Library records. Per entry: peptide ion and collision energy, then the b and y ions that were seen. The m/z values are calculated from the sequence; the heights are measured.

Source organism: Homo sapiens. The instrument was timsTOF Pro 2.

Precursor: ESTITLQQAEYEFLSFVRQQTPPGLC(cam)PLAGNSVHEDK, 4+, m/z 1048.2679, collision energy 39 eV
Mz 318.130 Int 63 (b3)
Mz 431.214 Int 100 (b4)
Mz 528.241 Int 31 (y4)
Mz 532.261 Int 41 (b5)
Mz 645.345 Int 31 (b6)
Mz 720.351 Int 56 (y13++)
Mz 773.404 Int 70 (b7)
Mz 885.406 Int 45 (y8)
Mz 896.438 Int 60 (y17++)
Mz 901.463 Int 45 (b8)
Mz 972.500 Int 54 (b9)
Mz 1166.580 Int 27 (y11)
Mz 1250.621 Int 60 (b21++)
Mz 1393.648 Int 41 (b12)

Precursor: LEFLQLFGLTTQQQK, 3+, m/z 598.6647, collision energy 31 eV
Mz 243.134 Int 47 (b2)
Mz 390.202 Int 43 (b3)
Mz 423.738 Int 54 (y7++)
Mz 503.286 Int 29 (b4)
Mz 531.289 Int 17 (y4)
Mz 582.325 Int 33 (y10++)
Mz 631.345 Int 50 (b5)
Mz 632.336 Int 73 (y5)
Mz 733.384 Int 100 (y6)
Mz 744.429 Int 89 (b6)
Mz 846.468 Int 22 (y7)
Mz 891.497 Int 28 (b7)
Mz 903.489 Int 46 (y8)
Mz 948.519 Int 38 (b8)
Mz 1050.558 Int 31 (y9)
Mz 1061.603 Int 26 (b9)
Mz 1163.642 Int 29 (y10)

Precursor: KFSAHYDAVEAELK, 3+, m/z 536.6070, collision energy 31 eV
Mz 260.197 Int 57 (y2)
Mz 286.153 Int 62 (b5++)
Mz 344.697 Int 46 (y6++)
Mz 363.203 Int 59 (b3)
Mz 367.685 Int 51 (b6++)
Mz 380.216 Int 33 (y7++)
Mz 389.239 Int 34 (y3)
Mz 425.198 Int 40 (b7++)
Mz 434.240 Int 47 (b4)
Mz 460.277 Int 27 (y4)
Mz 460.717 Int 49 (b8++)
Mz 510.251 Int 42 (b9++)
Mz 571.299 Int 45 (b5)
Mz 574.772 Int 42 (b10++)
Mz 587.791 Int 39 (y10++)
Mz 589.319 Int 47 (y5)
Mz 610.291 Int 32 (b11++)
Mz 623.309 Int 55 (y11++)
Mz 666.825 Int 34 (y12++)
Mz 674.812 Int 30 (b12++)
Mz 688.388 Int 35 (y6)
Mz 731.354 Int 33 (b13++)
Mz 740.359 Int 39 (y13++)
Mz 759.425 Int 21 (y7)
Mz 874.452 Int 100 (y8)
Mz 920.426 Int 5 (b8)
Mz 1019.495 Int 27 (b9)
Mz 1037.515 Int 25 (y9)
Mz 1148.537 Int 28 (b10)
Mz 1174.574 Int 25 (y10)
Mz 1219.574 Int 30 (b11)
Mz 1245.611 Int 5 (y11)
Mz 1348.617 Int 17 (b12)